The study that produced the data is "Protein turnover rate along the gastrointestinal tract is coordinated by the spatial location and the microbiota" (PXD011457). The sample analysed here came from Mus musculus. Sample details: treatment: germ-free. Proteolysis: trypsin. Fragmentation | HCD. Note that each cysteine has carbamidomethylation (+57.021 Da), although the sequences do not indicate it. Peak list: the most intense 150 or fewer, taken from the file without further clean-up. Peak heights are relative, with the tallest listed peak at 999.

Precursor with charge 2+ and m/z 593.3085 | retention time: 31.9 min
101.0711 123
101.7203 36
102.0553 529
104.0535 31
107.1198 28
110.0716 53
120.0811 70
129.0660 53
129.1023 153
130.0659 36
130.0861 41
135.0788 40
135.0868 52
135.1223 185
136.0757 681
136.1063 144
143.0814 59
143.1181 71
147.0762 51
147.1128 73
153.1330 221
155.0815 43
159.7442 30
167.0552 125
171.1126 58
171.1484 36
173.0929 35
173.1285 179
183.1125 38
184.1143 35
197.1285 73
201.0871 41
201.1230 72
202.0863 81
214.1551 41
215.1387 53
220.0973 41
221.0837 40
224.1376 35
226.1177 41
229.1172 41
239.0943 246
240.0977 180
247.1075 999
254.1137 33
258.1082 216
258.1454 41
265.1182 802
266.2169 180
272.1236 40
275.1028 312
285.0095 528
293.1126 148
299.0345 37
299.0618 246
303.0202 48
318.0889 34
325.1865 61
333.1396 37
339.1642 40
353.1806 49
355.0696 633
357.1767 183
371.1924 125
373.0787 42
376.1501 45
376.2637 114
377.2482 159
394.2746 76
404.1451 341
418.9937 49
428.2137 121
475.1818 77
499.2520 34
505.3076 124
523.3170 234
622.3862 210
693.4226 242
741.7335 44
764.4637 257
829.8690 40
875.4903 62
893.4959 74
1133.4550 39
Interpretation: EYEAAVEQLK(+6)
ID confidence: 99%
Chemical formula: C46[13C]6H82N12O19; Calculated mass: 1184.6020 Da; Error: +0.3 ppm; Explained intensity: 58%; Source protein: ATPase family AAA domain-containing protein 3A (Atad3a, Q925I1); Protein's organism: Mus musculus; Observed mass: 1184.602 Da; Order not fixed by the main ion series: E1-Y2
Matched peaks: 153.1330 (y1), 266.2169 (y2), 394.2746 (y3), 523.3170 (y4), 622.3862 (y5), 693.4226 (y6), 764.4637 (y7), 893.4959 (y8), 293.1126 (b2), 135.1223 (y1-H2O), 136.1063 (y1-NH3), 376.2637 (y3-H2O), 377.2482 (y3-NH3), 505.3076 (y4-H2O), 875.4903 (y8-H2O), 275.1028 (b2-H2O), 404.1451 (b3-H2O), 475.1818 (b4-H2O), 102.0553 (a1), 265.1182 (a2), 143.0814 (AA internal), 143.1181 (AV-CO internal), 171.1126 (AV internal), 173.0929 (EA-CO internal), 201.0871 (EA internal), 201.1230 (VE-CO internal), 229.1172 (VE internal), 240.0977 (EQ-H2O internal), 254.1137 (EAA-H2O internal), 258.1082 (EQ internal), 272.1236 (EAA internal), 339.1642 (VEQ-H2O internal), 353.1806 (EQL-H2O internal), 357.1767 (VEQ internal), 371.1924 (EQL internal), 428.2137 (AVEQ internal), 101.0711 (immonium Q), 136.0757 (immonium Y)